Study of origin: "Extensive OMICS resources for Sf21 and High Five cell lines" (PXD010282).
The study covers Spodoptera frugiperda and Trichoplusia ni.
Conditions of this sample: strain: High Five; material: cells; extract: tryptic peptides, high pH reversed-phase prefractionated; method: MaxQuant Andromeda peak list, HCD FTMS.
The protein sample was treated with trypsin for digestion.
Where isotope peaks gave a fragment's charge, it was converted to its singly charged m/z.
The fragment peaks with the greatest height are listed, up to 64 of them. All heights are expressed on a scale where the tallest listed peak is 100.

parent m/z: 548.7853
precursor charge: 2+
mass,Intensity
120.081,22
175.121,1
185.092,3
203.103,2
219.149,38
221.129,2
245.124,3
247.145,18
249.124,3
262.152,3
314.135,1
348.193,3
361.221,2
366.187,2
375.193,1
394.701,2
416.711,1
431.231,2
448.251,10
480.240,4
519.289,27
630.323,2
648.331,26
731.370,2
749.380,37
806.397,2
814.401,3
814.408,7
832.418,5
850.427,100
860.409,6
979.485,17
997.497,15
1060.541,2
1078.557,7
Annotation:
- 120.08: Imm-F
- 175.12: y1
- 185.09: internal TT-H2O
- 203.10: internal TT
- 219.15: a2
- 221.13: internal FT-CO
- 245.12: y2-NH3
- 247.15: b2
- 249.12: internal FT
- 262.15: y2
- 348.19: b3
- 361.22: y3
- 366.19: y7-H2O²⁺
- 375.19: y7²⁺
- 416.71: y8-H2O²⁺
- 431.23: b4-H2O
- 448.25: y4
- 519.29: y5
- 630.32: y6-H2O
- 648.33: y6
- 731.37: y7-H2O
- 749.38: y7
- 832.42: y8-H2O
- 850.43: y8
- 979.49: y9-H2O
- 997.50: y9
Proposed peptide: VFTTEASVSR - almost certain, 99%
Chemical formula: C47H77N13O17
Calculated mass: 1095.5560 Da
Mass error: +0.0 ppm
Protein: Heparan-alpha-glucosaminide N-acetyltransferase-like (LOC113494320, A0A7E5VJE3)
Position in protein: 169-178
Protein's organism: Trichoplusia ni
Precursor neutral mass: 1095.556 Da
Order not shown by the fragments: none